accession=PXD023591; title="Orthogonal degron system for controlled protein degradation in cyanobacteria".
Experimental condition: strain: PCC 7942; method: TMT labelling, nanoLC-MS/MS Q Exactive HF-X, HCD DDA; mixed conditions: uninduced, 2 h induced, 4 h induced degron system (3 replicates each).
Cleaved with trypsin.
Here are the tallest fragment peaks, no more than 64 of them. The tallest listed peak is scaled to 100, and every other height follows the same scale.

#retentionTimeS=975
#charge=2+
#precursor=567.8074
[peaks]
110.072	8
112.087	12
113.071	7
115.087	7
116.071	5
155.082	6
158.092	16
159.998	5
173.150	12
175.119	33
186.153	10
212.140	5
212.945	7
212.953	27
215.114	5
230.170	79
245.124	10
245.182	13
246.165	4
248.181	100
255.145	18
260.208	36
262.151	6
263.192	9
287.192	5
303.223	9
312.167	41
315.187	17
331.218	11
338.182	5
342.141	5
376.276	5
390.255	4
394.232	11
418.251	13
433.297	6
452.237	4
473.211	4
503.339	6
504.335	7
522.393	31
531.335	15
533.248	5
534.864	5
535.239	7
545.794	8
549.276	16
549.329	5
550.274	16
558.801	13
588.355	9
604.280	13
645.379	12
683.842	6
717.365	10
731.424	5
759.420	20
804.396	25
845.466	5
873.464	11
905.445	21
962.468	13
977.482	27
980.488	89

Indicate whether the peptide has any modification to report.
Affirmative: a TMT 6/10/11-plex tag on the N-terminus.

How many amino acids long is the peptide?
Residue count: 9.

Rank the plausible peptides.
[+229.1629]-TSLGGNNSR
Match confidence: 0.99

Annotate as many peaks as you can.
R-NH3 immonium 112.087 | y1-NH3 158.092 | y1 175.119 | cleaved tag 230.170 | y2-NH3 245.124 | y2 262.151 | a1 303.223 | b1 331.218 | a2 390.255 | b2 418.251 | y4-NH3 473.211 | a3 503.339 | b3 531.335 | p-H2O 2+ 558.801 | b4 588.355 | y6 604.280 | b5 645.379 | y7 717.365 | a6 731.424 | b6 759.420 | y8 804.396 | a7 845.466 | b7 873.464

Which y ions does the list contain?
y1, y2, y6, y7 and y8.

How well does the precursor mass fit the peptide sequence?
We calculate m/z 567.8069, so the error is +0.9 ppm.